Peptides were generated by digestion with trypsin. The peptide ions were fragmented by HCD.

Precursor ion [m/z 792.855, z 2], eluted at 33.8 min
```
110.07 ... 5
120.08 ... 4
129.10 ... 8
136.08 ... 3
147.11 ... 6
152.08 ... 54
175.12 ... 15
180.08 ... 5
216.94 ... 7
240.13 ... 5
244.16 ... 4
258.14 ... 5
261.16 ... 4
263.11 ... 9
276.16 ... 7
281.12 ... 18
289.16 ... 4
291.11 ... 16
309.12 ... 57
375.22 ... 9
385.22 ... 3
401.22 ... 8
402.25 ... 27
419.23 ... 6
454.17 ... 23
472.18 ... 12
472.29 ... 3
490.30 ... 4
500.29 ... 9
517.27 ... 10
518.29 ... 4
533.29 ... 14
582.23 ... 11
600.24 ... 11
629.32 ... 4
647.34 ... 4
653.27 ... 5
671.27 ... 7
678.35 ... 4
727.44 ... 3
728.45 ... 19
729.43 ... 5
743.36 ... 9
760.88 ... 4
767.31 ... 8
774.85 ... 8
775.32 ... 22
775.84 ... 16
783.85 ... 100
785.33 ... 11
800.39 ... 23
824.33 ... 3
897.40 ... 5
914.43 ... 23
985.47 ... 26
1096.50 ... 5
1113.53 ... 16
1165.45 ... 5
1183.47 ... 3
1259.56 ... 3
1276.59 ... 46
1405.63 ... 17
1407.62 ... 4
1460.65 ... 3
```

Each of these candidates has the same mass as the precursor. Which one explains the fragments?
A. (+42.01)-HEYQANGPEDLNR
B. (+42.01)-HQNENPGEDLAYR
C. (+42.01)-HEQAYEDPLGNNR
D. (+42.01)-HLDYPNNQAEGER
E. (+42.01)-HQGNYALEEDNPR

Option A. Matching the b and y ions to the spectrum gives 17 for A, 3 for B, 8 for C, 3 for D and 3 for E.

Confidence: probable, 90%
Fragment ions: precursor-H2O 2+ = 783.85 | b2 = 309.12 | a1 = 152.08 | y11 = 1276.59 | y3 = 402.25 | y9 = 985.47 | b3-H2O = 454.17 | y8 = 914.43 | y7 = 800.39 | a2 = 281.12 | y12 = 1405.63 | b2-H2O = 291.11 | y10 = 1113.53 | y1 = 175.12 | b3 = 472.18 | b4-H2O = 582.23 | b4 = 600.24 | y4 = 517.27 | y6 = 743.36 | b6-H2O = 767.31 | b5 = 671.27 | b1 = 180.08 | y10-NH3 = 1096.50 | y8-NH3 = 897.40 | b10-H2O = 1165.45 | b5-H2O = 653.27 | Imm-H = 110.07 | y2 = 289.16 | Imm-Y = 136.08 | y11-NH3 = 1259.56 | b7-H2O = 824.33 | b10 = 1183.47 | y3-NH3 = 385.22